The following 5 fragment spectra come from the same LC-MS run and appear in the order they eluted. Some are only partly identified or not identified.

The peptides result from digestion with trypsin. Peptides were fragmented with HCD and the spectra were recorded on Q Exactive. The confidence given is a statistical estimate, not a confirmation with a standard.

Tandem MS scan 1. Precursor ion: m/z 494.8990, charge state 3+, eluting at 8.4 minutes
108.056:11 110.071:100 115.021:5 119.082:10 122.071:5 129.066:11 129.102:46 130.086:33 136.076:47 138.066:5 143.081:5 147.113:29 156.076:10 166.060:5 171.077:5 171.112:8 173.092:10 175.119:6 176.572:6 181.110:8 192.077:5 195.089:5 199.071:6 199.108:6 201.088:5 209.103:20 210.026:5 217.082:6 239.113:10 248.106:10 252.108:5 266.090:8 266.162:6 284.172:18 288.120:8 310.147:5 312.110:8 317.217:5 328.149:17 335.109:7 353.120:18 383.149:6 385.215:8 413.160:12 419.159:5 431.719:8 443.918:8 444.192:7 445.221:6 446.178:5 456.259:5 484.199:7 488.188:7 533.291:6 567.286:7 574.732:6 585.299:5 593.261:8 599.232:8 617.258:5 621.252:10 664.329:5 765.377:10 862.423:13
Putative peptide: TC[Propionamide]HAHPTMSEAVK
Confidence in the match: 0.70
Assignments: [(147.113, "y1"), (317.217, "y3"), (533.291, "y5"), (664.329, "y6"), (765.377, "y7"), (862.423, "y8"), (431.719, "y8^2"), (413.160, "b3"), (484.199, "b4"), (621.252, "b5"), (129.102, "y1-18"), (130.086, "y1-17"), (574.732, "b10-18^2"), (248.106, "a2"), (593.261, "a5"), (288.120, "int. SEA"), (383.149, "int. C[Propionamide]HA"), (419.159, "int. MSEA"), (617.258, "int. PTMSEA"), (110.071, "imm H")]

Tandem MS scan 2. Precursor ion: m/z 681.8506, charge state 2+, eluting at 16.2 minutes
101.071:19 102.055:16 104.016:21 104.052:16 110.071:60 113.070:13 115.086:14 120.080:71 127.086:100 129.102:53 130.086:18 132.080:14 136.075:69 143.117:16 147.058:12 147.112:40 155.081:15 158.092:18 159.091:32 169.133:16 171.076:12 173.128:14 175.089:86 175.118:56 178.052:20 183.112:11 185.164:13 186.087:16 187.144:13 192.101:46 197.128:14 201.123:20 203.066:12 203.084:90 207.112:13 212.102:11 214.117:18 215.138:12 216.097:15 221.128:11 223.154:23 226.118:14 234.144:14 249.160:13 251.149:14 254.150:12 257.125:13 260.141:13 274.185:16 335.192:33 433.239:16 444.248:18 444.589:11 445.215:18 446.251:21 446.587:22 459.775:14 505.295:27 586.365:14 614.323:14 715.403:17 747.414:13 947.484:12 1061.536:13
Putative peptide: AMVNAEELGITSK
Confidence in the match: 0.99
Assignments: [(147.112, "y1"), (234.144, "y2"), (335.192, "y3"), (505.295, "y5"), (747.414, "y7"), (1061.536, "y10"), (203.084, "b2"), (129.102, "y1-18"), (130.086, "y1-17"), (175.089, "a2"), (102.055, "imm E"), (104.052, "imm M")]

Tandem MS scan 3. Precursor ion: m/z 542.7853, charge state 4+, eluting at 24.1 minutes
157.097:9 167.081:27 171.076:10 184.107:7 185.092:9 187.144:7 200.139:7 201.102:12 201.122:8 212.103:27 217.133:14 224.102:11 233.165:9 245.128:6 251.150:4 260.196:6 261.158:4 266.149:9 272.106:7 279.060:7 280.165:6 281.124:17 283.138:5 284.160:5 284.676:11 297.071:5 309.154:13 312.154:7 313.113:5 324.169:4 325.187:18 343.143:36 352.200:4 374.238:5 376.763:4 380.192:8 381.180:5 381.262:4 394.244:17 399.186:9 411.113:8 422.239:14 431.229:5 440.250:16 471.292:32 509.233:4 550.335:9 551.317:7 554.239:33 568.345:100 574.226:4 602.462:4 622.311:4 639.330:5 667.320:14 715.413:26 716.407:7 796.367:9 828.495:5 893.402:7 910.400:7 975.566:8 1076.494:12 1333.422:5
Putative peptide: C[Propionamide]PAPNLEGGPSVFIFPPNIK
Confidence in the match: 0.75
Assignments: [(260.196, "y2"), (374.238, "y3"), (471.292, "y4"), (568.345, "y5"), (284.676, "y5^2"), (715.413, "y6"), (828.495, "y7"), (975.566, "y8"), (272.106, "b2"), (343.143, "b3"), (554.239, "b5"), (667.320, "b6"), (796.367, "b7"), (910.400, "b9"), (551.317, "y5-17"), (639.330, "a6"), (157.097, "int. PS-28"), (167.081, "int. PS-18"), (184.107, "int. PN-28"), (185.092, "int. PS"), (212.103, "int. PN"), (217.133, "int. FP-28"), (233.165, "int. FI-28"), (245.128, "int. FP"), (261.158, "int. FI"), (266.149, "int. PAP"), (283.138, "int. APN"), (284.160, "int. PSV"), (309.154, "int. PPN"), (325.187, "int. PNL"), (380.192, "int. PAPN"), (422.239, "int. PPNI"), (431.229, "int. PSVF")]

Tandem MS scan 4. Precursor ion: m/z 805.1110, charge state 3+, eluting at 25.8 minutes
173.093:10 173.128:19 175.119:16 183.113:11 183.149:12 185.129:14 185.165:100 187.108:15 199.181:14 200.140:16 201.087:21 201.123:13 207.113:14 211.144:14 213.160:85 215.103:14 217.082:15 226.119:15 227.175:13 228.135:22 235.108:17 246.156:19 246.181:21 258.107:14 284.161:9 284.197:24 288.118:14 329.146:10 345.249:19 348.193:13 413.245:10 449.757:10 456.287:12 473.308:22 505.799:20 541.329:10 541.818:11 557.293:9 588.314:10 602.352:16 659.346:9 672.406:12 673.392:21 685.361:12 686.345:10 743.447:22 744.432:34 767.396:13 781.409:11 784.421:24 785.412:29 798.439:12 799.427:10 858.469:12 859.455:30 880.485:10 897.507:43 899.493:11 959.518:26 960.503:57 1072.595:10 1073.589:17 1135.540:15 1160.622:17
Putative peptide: VLAESGLNIIAATSLTDAAQ[Deamidated]QVVK
Confidence in the match: 0.95
Assignments: [(246.181, "y2"), (345.249, "y3"), (173.128, "y3^2"), (473.308, "y4"), (602.352, "y5"), (673.392, "y6"), (744.432, "y7"), (859.455, "y8"), (960.503, "y9"), (1073.589, "y10"), (1160.622, "y11"), (213.160, "b2"), (284.197, "b3"), (413.245, "b4"), (557.293, "b6"), (784.421, "b8"), (897.507, "b9"), (456.287, "y4-17"), (767.396, "b8-17"), (880.485, "b9-17"), (185.165, "a2"), (799.427, "prec-17^3"), (173.093, "int. AT"), (183.113, "int. SL-18"), (185.129, "int. LA"), (199.181, "int. II-28"), (200.140, "int. LN-28"), (201.087, "int. AE"), (201.123, "int. SL"), (217.082, "int. ES"), (227.175, "int. II"), (228.135, "int. LN"), (258.107, "int. Q[Deamidated]Q"), (288.118, "int. AES"), (329.146, "int. AQ[Deamidated]Q")]

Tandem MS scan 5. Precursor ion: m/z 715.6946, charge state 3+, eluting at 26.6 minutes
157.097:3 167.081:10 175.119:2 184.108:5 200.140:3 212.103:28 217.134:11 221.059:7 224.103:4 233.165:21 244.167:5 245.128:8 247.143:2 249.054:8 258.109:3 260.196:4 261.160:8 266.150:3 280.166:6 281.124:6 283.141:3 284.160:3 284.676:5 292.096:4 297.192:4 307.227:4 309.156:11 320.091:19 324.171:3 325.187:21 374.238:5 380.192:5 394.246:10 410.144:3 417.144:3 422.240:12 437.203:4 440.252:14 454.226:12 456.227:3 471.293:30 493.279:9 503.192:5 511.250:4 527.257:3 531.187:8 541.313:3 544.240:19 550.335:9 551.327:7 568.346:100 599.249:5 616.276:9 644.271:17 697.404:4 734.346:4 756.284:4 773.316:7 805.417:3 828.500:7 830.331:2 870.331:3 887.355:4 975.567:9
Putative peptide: C[Trioxidation]PAPNLEGGPSVFIFPPNIK
Confidence in the match: 0.85
Assignments: [(260.196, "y2"), (374.238, "y3"), (471.293, "y4"), (568.346, "y5"), (284.676, "y5^2"), (828.500, "y7"), (975.567, "y8"), (249.054, "b2"), (320.091, "b3"), (417.144, "b4"), (531.187, "b5"), (644.271, "b6"), (773.316, "b7"), (830.331, "b8"), (887.355, "b9"), (756.284, "b7-17"), (870.331, "b9-17"), (221.059, "a2"), (292.096, "a3"), (503.192, "a5"), (616.276, "a6"), (184.108, "int. PN-28"), (212.103, "int. PN"), (217.134, "int. FP-28"), (233.165, "int. FI-28"), (245.128, "int. FP"), (247.143, "int. VF"), (261.160, "int. FI"), (266.150, "int. PAP"), (283.141, "int. APN"), (284.160, "int. PSV"), (309.156, "int. PPN"), (325.187, "int. PNL"), (380.192, "int. PAPN"), (422.240, "int. PPNI"), (454.226, "int. PNLE"), (456.227, "int. FPPN"), (493.279, "int. PAPNL"), (511.250, "int. PNLEG")]